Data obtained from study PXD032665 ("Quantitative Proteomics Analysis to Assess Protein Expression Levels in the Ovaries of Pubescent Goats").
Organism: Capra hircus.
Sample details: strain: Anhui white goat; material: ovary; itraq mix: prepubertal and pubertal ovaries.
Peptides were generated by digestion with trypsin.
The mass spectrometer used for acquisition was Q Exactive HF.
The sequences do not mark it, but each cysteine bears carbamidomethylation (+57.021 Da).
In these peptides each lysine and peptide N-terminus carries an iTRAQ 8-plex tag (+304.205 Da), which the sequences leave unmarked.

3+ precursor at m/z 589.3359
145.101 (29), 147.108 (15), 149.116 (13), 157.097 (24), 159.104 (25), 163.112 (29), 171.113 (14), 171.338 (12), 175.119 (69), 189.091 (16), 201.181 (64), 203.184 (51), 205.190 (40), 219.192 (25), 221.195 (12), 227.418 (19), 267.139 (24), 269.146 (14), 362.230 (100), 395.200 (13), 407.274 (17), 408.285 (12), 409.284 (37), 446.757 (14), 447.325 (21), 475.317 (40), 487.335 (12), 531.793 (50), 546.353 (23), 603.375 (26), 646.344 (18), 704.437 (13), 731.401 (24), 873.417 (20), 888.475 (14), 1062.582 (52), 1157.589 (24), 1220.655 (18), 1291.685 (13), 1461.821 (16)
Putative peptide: GIAGTP[+15.9949]GP[+15.9949]KGDR
Confidence in the match: 0.75
Observed mass: 1764.986 Da
Annotation: y1 +R 175.119, y5^2 446.757, y7 +P[+15.9949]G 1062.582, y7^2 531.793, y9 +GT 1220.655, y10 +A 1291.685, y10^2 646.344, b1 +G 362.230, b2 +I 475.317, b3 +A 546.353, b4 +G 603.375, a2 447.325, P[+15.9949]GP[+15.9949]KGD internal 888.475